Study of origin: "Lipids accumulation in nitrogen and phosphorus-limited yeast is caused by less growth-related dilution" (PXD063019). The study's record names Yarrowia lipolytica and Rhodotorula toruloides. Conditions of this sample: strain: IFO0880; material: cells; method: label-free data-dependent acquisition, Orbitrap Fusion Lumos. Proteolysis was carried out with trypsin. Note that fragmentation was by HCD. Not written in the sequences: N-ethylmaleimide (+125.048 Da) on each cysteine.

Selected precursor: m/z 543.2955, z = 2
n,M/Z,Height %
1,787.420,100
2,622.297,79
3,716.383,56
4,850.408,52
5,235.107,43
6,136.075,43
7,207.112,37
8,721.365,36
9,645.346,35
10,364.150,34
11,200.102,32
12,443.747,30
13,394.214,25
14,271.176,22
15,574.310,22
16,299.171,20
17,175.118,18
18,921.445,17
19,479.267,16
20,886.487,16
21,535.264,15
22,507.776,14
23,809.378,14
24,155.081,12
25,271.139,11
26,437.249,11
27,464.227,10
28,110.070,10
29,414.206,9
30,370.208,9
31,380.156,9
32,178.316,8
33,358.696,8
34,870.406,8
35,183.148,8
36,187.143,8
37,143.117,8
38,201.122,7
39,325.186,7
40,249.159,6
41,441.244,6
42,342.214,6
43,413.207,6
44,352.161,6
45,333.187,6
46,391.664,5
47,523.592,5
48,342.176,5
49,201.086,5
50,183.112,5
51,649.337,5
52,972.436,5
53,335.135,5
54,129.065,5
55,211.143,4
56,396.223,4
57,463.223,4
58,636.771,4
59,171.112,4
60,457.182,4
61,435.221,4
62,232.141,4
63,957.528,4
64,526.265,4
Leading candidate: QLGVNVHYR
Estimated probability: 70%
Fragment matches:
110.070 imm H
136.075 imm Y
175.118 y1
271.139 int GVN
271.176 a3
299.171 b3
370.208 int GVNV
394.214 y6++
479.267 y8++
574.310 y4
787.420 y6
957.528 y8
Another precursor seems to contribute: YAEVSAMTGR (2+), giving y2 232.141, b2 235.107, y3 333.187, b3 364.150, y4 464.227, y5 535.264, y6 622.297, y7 721.365, y8 850.408, y9 921.445